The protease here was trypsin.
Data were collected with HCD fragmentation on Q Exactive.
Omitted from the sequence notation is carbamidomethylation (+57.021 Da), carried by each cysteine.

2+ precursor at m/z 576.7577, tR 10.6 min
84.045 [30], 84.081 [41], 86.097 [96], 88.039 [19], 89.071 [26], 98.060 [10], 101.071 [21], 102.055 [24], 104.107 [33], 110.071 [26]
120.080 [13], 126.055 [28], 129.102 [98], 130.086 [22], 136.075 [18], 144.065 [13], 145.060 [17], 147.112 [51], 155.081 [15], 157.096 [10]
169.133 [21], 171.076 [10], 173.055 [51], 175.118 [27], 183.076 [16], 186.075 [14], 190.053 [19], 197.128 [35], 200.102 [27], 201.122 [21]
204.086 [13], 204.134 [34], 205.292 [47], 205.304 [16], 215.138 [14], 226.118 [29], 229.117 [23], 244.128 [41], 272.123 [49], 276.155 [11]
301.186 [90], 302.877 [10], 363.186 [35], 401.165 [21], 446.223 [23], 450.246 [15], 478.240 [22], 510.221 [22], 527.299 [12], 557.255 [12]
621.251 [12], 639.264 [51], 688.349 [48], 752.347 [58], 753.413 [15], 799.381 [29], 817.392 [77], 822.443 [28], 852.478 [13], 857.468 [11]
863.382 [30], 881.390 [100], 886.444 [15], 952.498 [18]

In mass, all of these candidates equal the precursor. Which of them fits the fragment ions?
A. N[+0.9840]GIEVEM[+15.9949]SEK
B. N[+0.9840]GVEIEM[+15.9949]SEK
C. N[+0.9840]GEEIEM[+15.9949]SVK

Selected: B, N[+0.9840]GVEIEM[+15.9949]SEK. Number of matched b and y ions: 6 for A, 10 for B and 2 for C.

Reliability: confident
Interpreted peaks: y1 = 147.11 | y2 = 276.16 | y3 = 363.19 | y4 = 510.22 | y5 = 639.26 | y6 = 752.35 | y7 = 881.39 | b2 = 173.06 | b3 = 272.12 | b4 = 401.17 | y1-H2O = 129.10 | y1-NH3 = 130.09 | y4-CH4SO = 446.22 | y5-H2O = 621.25 | y6-CH4SO = 688.35 | y7-CH4SO = 817.39 | y7-H2O = 863.38 | a1 = 88.04 | a2 = 145.06 | a3 = 244.13 | E-H2O immonium = 84.05 | K-NH3 immonium = 84.08 | L/I immonium = 86.10 | E immonium = 102.06